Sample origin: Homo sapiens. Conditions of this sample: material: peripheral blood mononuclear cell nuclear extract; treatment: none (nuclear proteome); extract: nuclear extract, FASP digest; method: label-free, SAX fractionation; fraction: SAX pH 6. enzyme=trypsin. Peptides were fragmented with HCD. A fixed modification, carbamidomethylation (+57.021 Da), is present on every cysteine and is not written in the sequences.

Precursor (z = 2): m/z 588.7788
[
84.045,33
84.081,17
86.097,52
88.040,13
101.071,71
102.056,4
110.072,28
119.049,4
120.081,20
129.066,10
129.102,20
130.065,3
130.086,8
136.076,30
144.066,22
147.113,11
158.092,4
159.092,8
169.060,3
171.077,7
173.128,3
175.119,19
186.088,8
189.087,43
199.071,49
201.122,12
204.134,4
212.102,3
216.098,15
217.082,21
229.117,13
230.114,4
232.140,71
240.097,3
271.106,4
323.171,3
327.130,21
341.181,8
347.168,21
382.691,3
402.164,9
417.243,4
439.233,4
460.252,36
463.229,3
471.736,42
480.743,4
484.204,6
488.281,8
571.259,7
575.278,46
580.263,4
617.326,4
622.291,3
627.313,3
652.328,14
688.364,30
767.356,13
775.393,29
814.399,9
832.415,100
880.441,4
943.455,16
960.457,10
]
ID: DTQGSLDLDGR
Match confidence: 99%
Also possible: n/a
Mods: none
Elemental formula: C46H77N15O21
Mass error: +1.0 ppm
From protein: Dedicator of cytokinesis protein 11 (DOCK11, Q5JSL3)
Protein positions: 537-547
Taxon: Homo sapiens
Precursor neutral mass: 1175.543 Da
Annotation:
[
84.045,33 Q-NH3 immonium
84.081,17 unassigned
86.097,52 L/I immonium
88.040,13 a1+
101.071,71 Q immonium
102.056,4 unassigned
110.072,28 unassigned
119.049,4 unassigned
120.081,20 unassigned
129.066,10 unassigned
129.102,20 unassigned
130.065,3 unassigned
130.086,8 unassigned
136.076,30 unassigned
144.066,22 unassigned
147.113,11 unassigned
158.092,4 y1-NH3+
159.092,8 unassigned
169.060,3 unassigned
171.077,7 unassigned
173.128,3 int SL-CO
175.119,19 y1+
186.088,8 int QG
189.087,43 a2+
199.071,49 b2-H2O+
201.122,12 int SL
204.134,4 unassigned
212.102,3 int TQ-H2O
216.098,15 unassigned
217.082,21 b2+
229.117,13 int LD
230.114,4 int TQ
232.140,71 y2+
240.097,3 unassigned
271.106,4 unassigned
323.171,3 unassigned
327.130,21 b3-H2O+
341.181,8 unassigned
347.168,21 y3+
382.691,3 unassigned
402.164,9 b4+
417.243,4 unassigned
439.233,4 unassigned
460.252,36 y4+
463.229,3 unassigned
471.736,42 y9-H2O++
480.743,4 y9++
484.204,6 unassigned
488.281,8 unassigned
571.259,7 unassigned
575.278,46 y5+
580.263,4 parent-NH3++
617.326,4 unassigned
622.291,3 unassigned
627.313,3 unassigned
652.328,14 unassigned
688.364,30 y6+
767.356,13 unassigned
775.393,29 y7+
814.399,9 y8-H2O+
832.415,100 y8+
880.441,4 unassigned
943.455,16 y9-NH3+
960.457,10 unassigned
]